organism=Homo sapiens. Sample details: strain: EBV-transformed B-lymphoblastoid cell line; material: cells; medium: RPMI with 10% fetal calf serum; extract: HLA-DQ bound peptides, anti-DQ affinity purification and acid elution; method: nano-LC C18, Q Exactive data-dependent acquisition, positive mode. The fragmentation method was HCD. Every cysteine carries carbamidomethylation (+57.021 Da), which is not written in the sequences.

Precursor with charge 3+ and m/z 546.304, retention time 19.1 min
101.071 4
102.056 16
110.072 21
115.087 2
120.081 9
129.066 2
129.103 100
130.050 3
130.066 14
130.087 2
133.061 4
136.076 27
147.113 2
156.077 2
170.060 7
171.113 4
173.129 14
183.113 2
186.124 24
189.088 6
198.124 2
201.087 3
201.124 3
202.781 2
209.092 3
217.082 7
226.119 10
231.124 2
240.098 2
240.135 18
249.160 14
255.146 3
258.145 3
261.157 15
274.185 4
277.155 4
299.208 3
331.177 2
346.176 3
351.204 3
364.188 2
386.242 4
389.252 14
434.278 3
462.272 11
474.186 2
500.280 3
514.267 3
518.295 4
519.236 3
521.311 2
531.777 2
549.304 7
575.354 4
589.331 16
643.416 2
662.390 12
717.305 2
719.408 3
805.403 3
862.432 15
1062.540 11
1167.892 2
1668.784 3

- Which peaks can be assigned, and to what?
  {"147.11": "y1 +K", "261.16": "y2 +N", "389.25": "y3 +K", "518.30": "y4 +E", "589.33": "y5 +A", "805.40": "y7 +SE", "862.43": "y8 +G", "1062.54": "y10 +SI", "531.78": "y10^2", "171.11": "b2 +LG", "299.21": "b3 +K", "462.27": "b4 +Y", "575.35": "b5 +I", "662.39": "b6 +S", "129.10": "y1-18", "130.09": "y1-17", "500.28": "y4-18", "434.28": "a4", "240.14": "int. SIG-18", "258.15": "int. SIG", "346.18": "int. YIS-18", "364.19": "int. YIS", "102.06": "Imm-E", "136.08": "Imm-Y"}

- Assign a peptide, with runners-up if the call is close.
  1. LGKYISIGSEAEKNK | firm, 99%

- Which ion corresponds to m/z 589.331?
  m/z 589.331 = y5; the last 5 residues (AEKNK), charge 1+.

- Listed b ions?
  b2, b3, b4, b5 and b6.

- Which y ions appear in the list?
  y1, y2, y3, y4, y5, y7, y8 and y10.